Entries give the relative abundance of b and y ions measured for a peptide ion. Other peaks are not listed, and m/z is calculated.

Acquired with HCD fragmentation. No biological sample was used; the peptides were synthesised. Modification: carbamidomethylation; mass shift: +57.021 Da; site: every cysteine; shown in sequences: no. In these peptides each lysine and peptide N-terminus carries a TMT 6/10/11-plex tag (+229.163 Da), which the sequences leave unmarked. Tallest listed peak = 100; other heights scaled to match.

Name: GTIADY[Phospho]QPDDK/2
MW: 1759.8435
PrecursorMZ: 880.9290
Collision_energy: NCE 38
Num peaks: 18
287.192 17 b1
376.276 100 y1
388.239 47 b2
491.303 54 y2
501.323 38 b3
572.361 20 b4
606.330 3 y3
687.387 53 b5
703.382 44 y4
831.441 3 y5
930.417 8 b6
1058.476 10 b7
1074.471 7 y6
1189.498 3 y7
1260.535 5 y8
1270.555 5 b9
1373.619 1 y9
1385.582 5 b10

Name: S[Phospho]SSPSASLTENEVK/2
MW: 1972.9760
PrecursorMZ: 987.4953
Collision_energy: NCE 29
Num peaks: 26
376.276 100 y1
397.169 37 b1
475.344 40 y2
484.201 6 b2
571.233 22 b3
604.387 20 y3
668.285 3 b4
702.383 5 y11^2
718.430 33 y4
755.317 5 b5
826.355 8 b6
847.472 16 y5
913.387 2 b7
948.520 42 y6
1026.471 2 b8
1061.604 16 y7
1148.636 21 y8
1219.673 8 y9
1256.561 3 b10
1306.705 5 y10
1370.604 2 b11
1403.758 47 y11
1490.790 9 y12
1499.646 5 b12
1577.822 13 y13
1598.715 6 b13

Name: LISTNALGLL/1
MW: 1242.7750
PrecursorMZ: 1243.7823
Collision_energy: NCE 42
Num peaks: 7
343.254 100 b1
456.338 40 b2
543.370 24 b3
644.418 13 b4
758.461 25 b5
829.498 8 b6
942.582 1 b7

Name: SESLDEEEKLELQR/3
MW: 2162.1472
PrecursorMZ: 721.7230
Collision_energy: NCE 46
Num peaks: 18
175.119 100 y1
303.178 15 y2
317.202 34 b1
416.262 41 y3
446.245 55 b2
508.327 4 y6^2
533.277 63 b3
545.304 14 y4
572.848 4 y7^2
646.361 24 b4
658.388 13 y5
753.390 14 b9^2
761.388 86 b5
874.454 3 b11^2
890.430 28 b6
1015.646 2 y6
1019.473 21 b7
1148.516 16 b8

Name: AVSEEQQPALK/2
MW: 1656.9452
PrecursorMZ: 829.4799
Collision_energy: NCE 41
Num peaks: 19
301.207 84 b1
376.276 75 y1
400.276 47 b2
487.308 27 b3
489.360 31 y2
560.397 11 y3
616.350 41 b4
657.450 100 y4
745.393 49 b5
785.508 5 y5
873.452 43 b6
913.567 4 y6
1001.510 31 b7
1042.609 4 y7
1098.563 3 b8
1169.600 5 b9
1171.652 2 y8
1258.684 5 y9
1357.752 2 y10

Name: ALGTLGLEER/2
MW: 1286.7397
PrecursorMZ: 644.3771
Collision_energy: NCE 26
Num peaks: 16
175.119 52 y1
301.207 30 b1
304.162 100 y2
414.291 29 b2
471.313 7 b3
572.361 14 b4
603.310 10 y5
685.445 16 b5
716.394 6 y6
742.466 22 b6
817.441 6 y7
855.550 23 b7
874.463 34 y8
984.593 91 b8
987.547 38 y9
1113.635 46 b9

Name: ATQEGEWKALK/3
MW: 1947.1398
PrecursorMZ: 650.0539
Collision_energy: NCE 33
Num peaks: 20
301.207 38 b1
376.276 56 y1
402.255 15 b2
459.331 17 y4^2
489.360 30 y2
530.314 14 b3
552.371 100 y5^2
560.397 43 y3
616.892 6 y6^2
645.403 87 y7^2
659.356 43 b4
694.882 63 b8^2
709.924 17 y8^2
716.378 14 b5
730.401 33 b9^2
773.953 20 y9^2
786.943 33 b10^2
824.477 61 y10^2
845.420 45 b6
1031.500 8 b7

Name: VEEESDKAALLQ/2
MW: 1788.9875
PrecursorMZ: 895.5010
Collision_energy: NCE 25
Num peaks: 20
147.076 2 y1
260.160 3 y2
329.239 13 b1
458.281 7 b2
587.324 6 b3
638.345 8 b7^2
673.864 17 b8^2
709.382 40 b9^2
716.366 6 b4
765.924 78 b10^2
803.398 2 b5
822.466 100 b11^2
872.577 22 y6
918.425 28 b6
987.604 2 y7
1074.636 4 y8
1203.678 1 y9
1332.721 3 y10
1417.757 1 b9
1461.763 5 y11

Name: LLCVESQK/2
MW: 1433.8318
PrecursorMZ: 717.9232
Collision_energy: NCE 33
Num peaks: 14
343.254 100 b1
376.276 47 y1
456.338 59 b2
504.334 19 y2
591.366 62 y3
616.369 48 b3
715.437 30 b4
720.409 52 y4
819.477 31 y5
844.480 42 b5
931.512 11 b6
979.508 52 y6
1059.571 10 b7
1092.592 50 y7

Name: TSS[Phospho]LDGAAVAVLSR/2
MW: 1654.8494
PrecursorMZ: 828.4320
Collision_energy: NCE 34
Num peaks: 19
175.119 35 y1
262.151 8 y2
331.218 31 b1
375.235 13 y3
418.250 18 b2
474.303 8 y4
545.341 17 y5
585.248 2 b3
644.409 9 y6
786.483 5 y8
813.359 26 b5
843.505 100 y9
941.418 5 b7
958.532 17 y10
1012.455 6 b8
1071.616 28 y11
1111.523 3 b9
1182.561 4 b10
1281.629 3 b11

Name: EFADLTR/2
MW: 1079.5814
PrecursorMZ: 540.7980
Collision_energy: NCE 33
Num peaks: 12
175.119 53 y1
276.167 3 y2
359.213 18 b1
389.251 100 y3
504.278 2 y4
506.281 8 b2
575.315 4 y5
577.318 8 b3
692.345 86 b4
722.383 12 y6
805.429 22 b5
906.477 10 b6